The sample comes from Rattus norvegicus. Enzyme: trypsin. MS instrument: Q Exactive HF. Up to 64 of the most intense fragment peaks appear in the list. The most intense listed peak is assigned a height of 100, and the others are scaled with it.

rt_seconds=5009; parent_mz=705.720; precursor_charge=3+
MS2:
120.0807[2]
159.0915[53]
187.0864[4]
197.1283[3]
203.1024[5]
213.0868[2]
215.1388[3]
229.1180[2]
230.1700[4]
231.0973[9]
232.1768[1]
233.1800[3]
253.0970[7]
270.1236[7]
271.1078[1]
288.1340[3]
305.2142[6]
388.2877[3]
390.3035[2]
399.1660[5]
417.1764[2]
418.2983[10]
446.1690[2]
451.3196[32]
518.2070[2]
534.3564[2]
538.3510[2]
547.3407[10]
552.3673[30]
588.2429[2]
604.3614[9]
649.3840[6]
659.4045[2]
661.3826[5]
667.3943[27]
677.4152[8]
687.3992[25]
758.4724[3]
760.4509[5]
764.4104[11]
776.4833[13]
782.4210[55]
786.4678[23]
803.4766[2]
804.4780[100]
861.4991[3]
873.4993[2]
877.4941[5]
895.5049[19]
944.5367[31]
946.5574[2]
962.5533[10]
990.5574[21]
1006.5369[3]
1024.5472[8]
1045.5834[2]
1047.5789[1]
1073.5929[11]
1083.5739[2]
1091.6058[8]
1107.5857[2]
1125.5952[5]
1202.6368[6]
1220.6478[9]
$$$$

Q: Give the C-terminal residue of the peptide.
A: The residue is lysine (K).

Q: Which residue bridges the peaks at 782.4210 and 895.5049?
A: The step is 113.0839; leucine or isoleucine (L/I) has residue mass 113.0841 and matches it.

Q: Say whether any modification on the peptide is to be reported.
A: Reportable modification: yes; a TMTpro tag on the N-terminus and a TMTpro tag on K13.

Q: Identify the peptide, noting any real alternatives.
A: {"[TMTpro]-LEGTVWTEIDDTK[TMTpro]": "confident, 99%"}

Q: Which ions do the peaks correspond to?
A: immonium W 159.0915 | int(TE-CO) 203.1024 | int(TE-H2O) 213.0868 | int(ID) 229.1180 | int(TE) 231.0973 | int(WT-H2O) 270.1236 | int(WT) 288.1340 | cleaved tag 305.2142 | a1 390.3035 | int(WTE-H2O) 399.1660 | int(WTE) 417.1764 | b1 418.2983 | y1 451.3196 | y2-H2O 534.3564 | b2 547.3407 | y2 552.3673 | b3 604.3614 | y3-H2O 649.3840 | y3 667.3943 | b4-H2O 687.3992 | y4-H2O 764.4104 | a5 776.4833 | y4 782.4210 | b5-H2O 786.4678 | b5 804.4780 | y5-H2O 877.4941 | y5 895.5049 | b6 990.5574 | y6-H2O 1006.5369 | y6 1024.5472 | b7-H2O 1073.5929 | b7 1091.6058 | y7-H2O 1107.5857 | y7 1125.5952 | b8-H2O 1202.6368 | b8 1220.6478

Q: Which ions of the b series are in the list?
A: b1, b2, b3, b5, b6, b7 and b8.

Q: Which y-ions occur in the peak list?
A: y1, y2, y3, y4, y5, y6 and y7.

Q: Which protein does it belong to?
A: Disheveled-associated activator of morphogenesis 1 (Daam1, A0A8I6GM04), residues 623 to 635.